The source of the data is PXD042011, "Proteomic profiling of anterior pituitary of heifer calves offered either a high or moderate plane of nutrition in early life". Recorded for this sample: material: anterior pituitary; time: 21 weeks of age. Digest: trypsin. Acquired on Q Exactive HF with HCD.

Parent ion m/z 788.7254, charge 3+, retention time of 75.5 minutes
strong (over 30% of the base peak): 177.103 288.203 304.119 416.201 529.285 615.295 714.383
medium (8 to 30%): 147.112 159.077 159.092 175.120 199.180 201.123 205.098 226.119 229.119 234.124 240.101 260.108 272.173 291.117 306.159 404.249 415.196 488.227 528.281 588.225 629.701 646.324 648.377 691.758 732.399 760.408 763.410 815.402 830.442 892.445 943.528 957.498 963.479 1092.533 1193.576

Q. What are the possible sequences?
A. EVVKFEPQVDTEAEDMISAVK
How sure: high

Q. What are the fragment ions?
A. 147.112 (y1), 201.123 (a2), 229.119 (b2), 404.249 (y4), 648.377 (y6), 714.383 (b6-H2O), 732.399 (b6), 763.410 (y7), 892.445 (y8), 957.498 (b8), 963.479 (y9), 1092.533 (y10), 1193.576 (y11)

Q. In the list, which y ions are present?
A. y1, y4, y6, y7, y8, y9, y10 and y11.

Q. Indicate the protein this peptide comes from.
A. Tyrosine-protein kinase BAZ1B (BAZ1B, E1B6X6), residues 823 to 843.

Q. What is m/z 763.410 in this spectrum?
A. The peak at m/z 763.410 belongs to y7, i.e. the last 7 residues (DMISAVK), charge 1+.